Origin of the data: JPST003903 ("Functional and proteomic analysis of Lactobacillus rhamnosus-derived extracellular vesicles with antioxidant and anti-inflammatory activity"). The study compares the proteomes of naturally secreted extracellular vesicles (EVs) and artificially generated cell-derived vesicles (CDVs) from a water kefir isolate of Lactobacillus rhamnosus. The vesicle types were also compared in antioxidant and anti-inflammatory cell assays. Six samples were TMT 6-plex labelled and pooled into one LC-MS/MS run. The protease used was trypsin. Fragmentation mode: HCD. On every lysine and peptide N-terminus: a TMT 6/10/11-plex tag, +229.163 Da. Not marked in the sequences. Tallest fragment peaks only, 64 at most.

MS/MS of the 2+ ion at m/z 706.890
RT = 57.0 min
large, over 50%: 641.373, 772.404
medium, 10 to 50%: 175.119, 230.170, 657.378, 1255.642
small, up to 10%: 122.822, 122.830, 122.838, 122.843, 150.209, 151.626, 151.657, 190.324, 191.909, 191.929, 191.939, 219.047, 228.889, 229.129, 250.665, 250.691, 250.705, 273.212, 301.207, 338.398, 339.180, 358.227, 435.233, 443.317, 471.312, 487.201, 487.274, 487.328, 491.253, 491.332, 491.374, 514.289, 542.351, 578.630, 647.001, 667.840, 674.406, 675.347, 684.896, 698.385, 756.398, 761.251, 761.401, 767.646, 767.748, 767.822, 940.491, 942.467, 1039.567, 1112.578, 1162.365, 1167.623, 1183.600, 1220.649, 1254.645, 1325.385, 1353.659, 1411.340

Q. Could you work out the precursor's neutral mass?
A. 1411.765 Da; that is (m/z − 1.00728) times 2.

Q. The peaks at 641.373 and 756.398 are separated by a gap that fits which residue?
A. The gap comes to 115.025. The residue that fits is aspartate (D), residue mass 115.027.

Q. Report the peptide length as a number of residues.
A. Residues: 12.

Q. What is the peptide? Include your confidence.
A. AGIADDPAVQAR
Confidence in the match: 99%

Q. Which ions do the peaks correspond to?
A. 641.373 y6 | 772.404 b6 | 230.170 intact tag | 657.378 b5 | 175.119 y1 | 756.398 y7 | 940.491 b8 | 301.207 b1 | 942.467 y9 | 542.351 b4 | 1112.578 y11 | 443.317 a3 | 273.212 a1 | 1039.567 b9 | 358.227 b2 | 1167.623 b10 | 471.312 b3 | 229.129 y2-NH3 | 1220.649 b11-H2O | 698.385 p-NH3++

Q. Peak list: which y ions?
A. y1, y6, y7, y9 and y11.

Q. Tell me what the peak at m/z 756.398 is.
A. Assignment for m/z 756.398: y7, i.e. the last 7 residues (DPAVQAR), charge 1+.

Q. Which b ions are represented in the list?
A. b1, b2, b3, b4, b5, b6, b8, b9 and b10.